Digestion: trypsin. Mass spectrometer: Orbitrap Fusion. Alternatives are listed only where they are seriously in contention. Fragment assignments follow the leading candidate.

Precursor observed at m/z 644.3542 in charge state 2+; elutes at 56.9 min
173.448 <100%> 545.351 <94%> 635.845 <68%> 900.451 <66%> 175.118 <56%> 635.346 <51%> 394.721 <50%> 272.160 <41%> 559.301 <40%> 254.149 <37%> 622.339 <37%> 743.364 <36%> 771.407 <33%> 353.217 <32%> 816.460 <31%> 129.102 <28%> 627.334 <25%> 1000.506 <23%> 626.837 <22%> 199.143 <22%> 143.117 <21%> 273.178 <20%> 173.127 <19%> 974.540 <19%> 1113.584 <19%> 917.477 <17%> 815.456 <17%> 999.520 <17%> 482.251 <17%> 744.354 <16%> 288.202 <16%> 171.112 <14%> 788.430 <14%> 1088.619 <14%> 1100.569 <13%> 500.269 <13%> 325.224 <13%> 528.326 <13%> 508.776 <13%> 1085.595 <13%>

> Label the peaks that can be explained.
y(1) (175.118), y(2) (288.202), y(4) (545.351), y(6) (788.430), y(6)^2 (394.721), y(7) (917.477), y(8)^2 (508.776), y(9)^2 (559.301), b(2) (171.112), b(3) (272.160), b(5) (500.269), b(7) (743.364), b(9) (1000.506), b(10) (1113.584), y(4)-17 (528.326), y(6)-17 (771.407), y(7)-17 (900.451), y(8)-17 (999.520), y(9)-17 (1100.569), b(3)-18 (254.149), b(4)-18 (353.217), a(2) (143.117), a(10) (1085.595), precursor-18^2 (635.346), precursor-17^2 (635.845)

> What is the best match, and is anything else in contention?
GLTVEQDTRLR [confident]

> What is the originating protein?
Large ribosomal subunit protein uL10 (rplJ, C0DBQ7, [Clostridium] asparagiforme), residues 31 to 41.

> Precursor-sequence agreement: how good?
Referenced to the computed m/z of 644.3544, the error is -0.3 ppm.